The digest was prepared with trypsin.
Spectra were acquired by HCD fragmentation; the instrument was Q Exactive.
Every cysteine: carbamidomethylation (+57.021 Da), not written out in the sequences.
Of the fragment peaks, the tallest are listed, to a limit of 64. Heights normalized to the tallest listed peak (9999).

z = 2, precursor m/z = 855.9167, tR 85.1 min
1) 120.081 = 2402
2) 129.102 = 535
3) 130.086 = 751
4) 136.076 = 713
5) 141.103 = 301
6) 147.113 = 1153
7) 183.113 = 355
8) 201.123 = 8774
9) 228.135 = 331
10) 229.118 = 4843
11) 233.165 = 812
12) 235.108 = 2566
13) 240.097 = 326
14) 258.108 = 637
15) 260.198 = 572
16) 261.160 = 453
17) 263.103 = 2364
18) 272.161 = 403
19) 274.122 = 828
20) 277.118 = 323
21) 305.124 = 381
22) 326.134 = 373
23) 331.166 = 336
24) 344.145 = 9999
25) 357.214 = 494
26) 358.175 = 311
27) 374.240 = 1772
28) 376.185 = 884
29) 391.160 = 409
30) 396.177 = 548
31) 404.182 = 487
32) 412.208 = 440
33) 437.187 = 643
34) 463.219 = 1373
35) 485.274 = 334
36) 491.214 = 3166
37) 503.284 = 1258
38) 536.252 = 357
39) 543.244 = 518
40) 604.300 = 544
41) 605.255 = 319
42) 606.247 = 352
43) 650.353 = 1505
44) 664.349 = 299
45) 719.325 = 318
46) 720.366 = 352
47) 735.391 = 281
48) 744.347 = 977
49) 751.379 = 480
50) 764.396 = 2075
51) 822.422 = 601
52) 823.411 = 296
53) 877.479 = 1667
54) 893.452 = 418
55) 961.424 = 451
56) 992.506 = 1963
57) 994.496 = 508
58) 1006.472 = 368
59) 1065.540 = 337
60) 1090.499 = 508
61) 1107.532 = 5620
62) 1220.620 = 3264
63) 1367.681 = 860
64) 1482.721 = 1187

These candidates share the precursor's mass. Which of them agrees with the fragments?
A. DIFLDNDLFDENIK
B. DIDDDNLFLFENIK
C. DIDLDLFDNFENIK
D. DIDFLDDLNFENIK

Selected: D, DIDFLDDLNFENIK. Ion types: b and y; matched: 9 for A, 9 for B, 10 for C and 17 for D.

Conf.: high
Ions assigned:
y1	147.11
y2	260.20
y3	374.24
y4	503.28
y5	650.35
y6	764.40
y7	877.48
y8	992.51
y9	1107.53
y10	1220.62
y11	1367.68
y12	1482.72
b2	229.12
b3	344.15
b4	491.21
b5	604.30
b6	719.33
y1-H2O	129.10
y1-NH3	130.09
y3-NH3	357.21
y4-H2O	485.27
y9-NH3	1090.50
b3-H2O	326.13
a2	201.12
a4	463.22
internal LN	228.14
internal FL-CO	233.17
internal DF-CO	235.11
internal FL	261.16
internal DF	263.10
internal FE	277.12
internal IDF	376.19
internal NFE	391.16
immonium F	120.08